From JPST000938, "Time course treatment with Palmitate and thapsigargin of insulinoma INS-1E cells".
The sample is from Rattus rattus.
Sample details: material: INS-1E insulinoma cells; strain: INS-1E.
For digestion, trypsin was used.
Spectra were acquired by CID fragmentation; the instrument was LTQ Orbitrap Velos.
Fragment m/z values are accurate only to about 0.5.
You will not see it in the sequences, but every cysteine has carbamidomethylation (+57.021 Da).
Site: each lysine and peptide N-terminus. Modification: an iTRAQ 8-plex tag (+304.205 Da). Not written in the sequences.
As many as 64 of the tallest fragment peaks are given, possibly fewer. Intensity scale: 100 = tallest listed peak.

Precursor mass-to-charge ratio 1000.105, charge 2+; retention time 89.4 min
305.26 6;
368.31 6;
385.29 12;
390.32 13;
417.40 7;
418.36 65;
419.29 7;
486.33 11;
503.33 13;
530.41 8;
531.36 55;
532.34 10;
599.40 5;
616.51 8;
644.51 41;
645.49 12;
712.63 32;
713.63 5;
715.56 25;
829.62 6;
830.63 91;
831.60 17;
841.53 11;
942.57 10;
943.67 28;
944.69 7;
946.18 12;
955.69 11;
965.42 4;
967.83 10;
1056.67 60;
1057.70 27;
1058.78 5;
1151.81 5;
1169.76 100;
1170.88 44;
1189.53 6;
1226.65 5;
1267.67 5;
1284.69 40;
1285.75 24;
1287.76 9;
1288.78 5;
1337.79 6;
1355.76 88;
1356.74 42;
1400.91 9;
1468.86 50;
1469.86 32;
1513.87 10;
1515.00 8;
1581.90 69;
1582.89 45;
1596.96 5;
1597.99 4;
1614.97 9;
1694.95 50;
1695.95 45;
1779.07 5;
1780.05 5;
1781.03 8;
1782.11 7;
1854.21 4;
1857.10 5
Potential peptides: {"LLLADLGGTELLTPLR": "very strong"}
Modified residues: only the fixed ones; Elemental formula: C84[13C]7H159N22[15N]O26; Theoretical neutral mass: 1998.2032 Da; Matched intensity: 83%; Bond coverage: 12 of 15
Explained peaks: 368.31 [y3-NH3] | 385.29 [y3] | 390.32 [a1] | 418.36 [b1] | 419.29 [b1 isotope] | 486.33 [y4] | 503.33 [a2] | 531.36 [b2] | 532.34 [b2 isotope] | 599.40 [y5] | 616.51 [a3] | 644.51 [b3] | 645.49 [b3 isotope] | 712.63 [y6] | 713.63 [y6 isotope] | 715.56 [b4] | 830.63 [b5] | 831.60 [b5 isotope] | 841.53 [y7] | 942.57 [y8] | 943.67 [b6] | 944.69 [b6 isotope] | 1056.67 [y10] | 1151.81 [y11-H2O] | 1169.76 [y11] | 1170.88 [y11 isotope] | 1267.67 [y12-NH3] | 1284.69 [y12] | 1285.75 [y12 isotope] | 1287.76 [b10] | 1288.78 [b10 isotope] | 1337.79 [y13-H2O] | 1355.76 [y13] | 1356.74 [y13 isotope] | 1400.91 [b11] | 1468.86 [y14] | 1469.86 [y14 isotope] | 1513.87 [b12] | 1515.00 [b12 isotope] | 1581.90 [y15] | 1582.89 [y15 isotope] | 1596.96 [b13-H2O] | 1614.97 [b13]